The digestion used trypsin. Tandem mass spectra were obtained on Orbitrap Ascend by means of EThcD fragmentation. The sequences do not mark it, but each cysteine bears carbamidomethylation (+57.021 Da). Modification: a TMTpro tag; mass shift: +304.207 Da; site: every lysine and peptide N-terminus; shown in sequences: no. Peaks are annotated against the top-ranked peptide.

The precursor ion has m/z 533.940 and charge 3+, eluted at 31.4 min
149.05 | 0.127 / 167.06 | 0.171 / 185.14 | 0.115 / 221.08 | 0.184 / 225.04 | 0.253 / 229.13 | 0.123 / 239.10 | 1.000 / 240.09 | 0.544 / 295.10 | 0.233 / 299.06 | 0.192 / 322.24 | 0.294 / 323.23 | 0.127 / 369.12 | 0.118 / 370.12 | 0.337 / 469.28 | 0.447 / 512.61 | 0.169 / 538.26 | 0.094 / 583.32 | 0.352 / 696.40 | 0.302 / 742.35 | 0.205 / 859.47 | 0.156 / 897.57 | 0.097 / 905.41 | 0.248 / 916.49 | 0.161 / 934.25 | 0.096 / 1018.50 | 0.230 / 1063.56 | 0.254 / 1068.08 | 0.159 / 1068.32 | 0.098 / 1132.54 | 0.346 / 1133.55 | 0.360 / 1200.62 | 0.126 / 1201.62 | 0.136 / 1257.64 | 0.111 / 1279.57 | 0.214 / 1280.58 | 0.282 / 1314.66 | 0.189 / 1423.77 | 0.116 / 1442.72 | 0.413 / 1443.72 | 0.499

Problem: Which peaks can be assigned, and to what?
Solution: {"538.26": "z5", "742.35": "z7", "905.41": "z8", "1018.50": "z9", "1132.54": "z10", "469.28": "c1", "583.32": "c2", "696.40": "c3", "859.47": "c4", "916.49": "c5", "1063.56": "c6", "1200.62": "c7", "1257.64": "c8", "1314.66": "c9", "1442.72": "c10", "1133.55": "z10+H", "512.61": "parent-CH4SO^3+", "1201.62": "c7 isotope", "1443.72": "c10 isotope"}

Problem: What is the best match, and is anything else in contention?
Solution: M[Oxidation]NLYGFHGGQR (very strong, 99%)